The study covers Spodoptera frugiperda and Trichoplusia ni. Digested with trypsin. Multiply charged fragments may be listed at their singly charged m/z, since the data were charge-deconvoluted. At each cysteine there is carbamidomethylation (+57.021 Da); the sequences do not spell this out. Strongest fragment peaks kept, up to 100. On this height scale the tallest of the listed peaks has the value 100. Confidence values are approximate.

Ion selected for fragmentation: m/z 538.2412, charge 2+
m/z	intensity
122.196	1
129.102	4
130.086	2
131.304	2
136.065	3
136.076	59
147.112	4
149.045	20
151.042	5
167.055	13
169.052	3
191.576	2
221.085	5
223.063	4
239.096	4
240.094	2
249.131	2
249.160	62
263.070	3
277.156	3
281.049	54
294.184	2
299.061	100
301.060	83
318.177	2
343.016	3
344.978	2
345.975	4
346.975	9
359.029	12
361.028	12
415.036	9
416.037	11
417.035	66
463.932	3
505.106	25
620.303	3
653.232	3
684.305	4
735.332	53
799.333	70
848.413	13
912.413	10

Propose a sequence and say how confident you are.
YIDM(ox)ENFK - confident

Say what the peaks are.
799.333 y_6, 249.160 a_2, 136.076 imm Y, 735.332 y_6-CH4SO, 848.413 y_7-CH4SO, 912.413 y_7, 129.102 y_1-H2O, 684.305 y_5, 147.112 y_1, 620.303 y_5-CH4SO, 277.156 b_2, 294.184 y_2, 130.086 y_1-NH3

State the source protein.
Structural maintenance of chromosomes protein (LOC118268960, A0A2H1WK95, Spodoptera frugiperda), residues 7 to 14 (shared; other genes: 1).

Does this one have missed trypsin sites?
No, none.

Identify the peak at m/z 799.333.
The m/z 799.333 peak is y_6, meaning the last 6 residues (DMENFK), charge 1+.

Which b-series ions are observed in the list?
b2.